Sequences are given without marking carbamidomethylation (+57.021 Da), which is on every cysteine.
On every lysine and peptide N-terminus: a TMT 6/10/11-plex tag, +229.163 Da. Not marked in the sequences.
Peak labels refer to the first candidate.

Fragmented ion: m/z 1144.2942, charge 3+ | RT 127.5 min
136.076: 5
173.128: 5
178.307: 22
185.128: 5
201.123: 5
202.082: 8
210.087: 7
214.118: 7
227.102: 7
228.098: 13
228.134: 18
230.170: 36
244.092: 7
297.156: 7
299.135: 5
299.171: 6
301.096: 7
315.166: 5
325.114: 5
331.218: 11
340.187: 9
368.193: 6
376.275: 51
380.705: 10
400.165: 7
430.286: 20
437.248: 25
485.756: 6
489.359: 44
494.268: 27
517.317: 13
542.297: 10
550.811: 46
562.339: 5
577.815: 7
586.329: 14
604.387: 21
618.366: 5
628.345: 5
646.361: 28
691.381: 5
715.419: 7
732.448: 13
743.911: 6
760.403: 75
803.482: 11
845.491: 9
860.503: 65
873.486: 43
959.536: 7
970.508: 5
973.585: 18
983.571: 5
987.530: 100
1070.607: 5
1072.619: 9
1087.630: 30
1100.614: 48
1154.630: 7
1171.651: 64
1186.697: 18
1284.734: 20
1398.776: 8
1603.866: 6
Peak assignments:
- 376.275: y1+
- 489.359: y2+
- 604.387: y3+
- 732.448: y4+
- 803.482: y5+
- 860.503: y6+
- 973.585: y7+
- 1087.630: y8+
- 1186.697: y9+
- 1603.866: y13+
- 331.218: b1+
- 430.286: b2+
- 517.317: b3+
- 646.361: b4+
- 760.403: b5+
- 873.486: b6+
- 987.530: b7+
- 1100.614: b8+
- 1171.651: b9+
- 1284.734: b10+
- 1398.776: b11+
- 715.419: y4-NH3+
- 1070.607: y8-NH3+
- 628.345: b4-H2O+
- 970.508: b7-NH3+
- 1154.630: b9-NH3+
- 618.366: a4+
- 845.491: a6+
- 959.536: a7+
- 1072.619: a8+
- 173.128: internal TV-CO
- 185.128: internal LA
- 201.123: internal TV
- 202.082: internal NS
- 214.118: internal VN
- 228.134: internal NL
- 244.092: internal EN
- 297.156: internal LNS-H2O
- 299.171: internal NLA
- 315.166: internal LNS
- 230.170: tag ion
Top candidate: TVSENLNLALNSASAIGCTVVNIGAQDLK
Probability: 99%
Mods: only the fixed ones
Theoretical neutral mass: 3429.8543 Da
Share of listed intensity explained: 77%
Cleavages seen: 21 of 28
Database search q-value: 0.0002
Source protein: Plastin-1 (Pls1, Q3V0K9)
Organism: Mus musculus
Observed mass: 3429.861 Da
Specificity: one end was not made by the enzyme

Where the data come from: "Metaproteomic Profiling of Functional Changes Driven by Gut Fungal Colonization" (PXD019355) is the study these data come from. Species sampled: Mus musculus. Sample conditions: material: jejunal tissue. Digestion was done with trypsin. Run on Orbitrap Fusion Lumos, fragmented with HCD.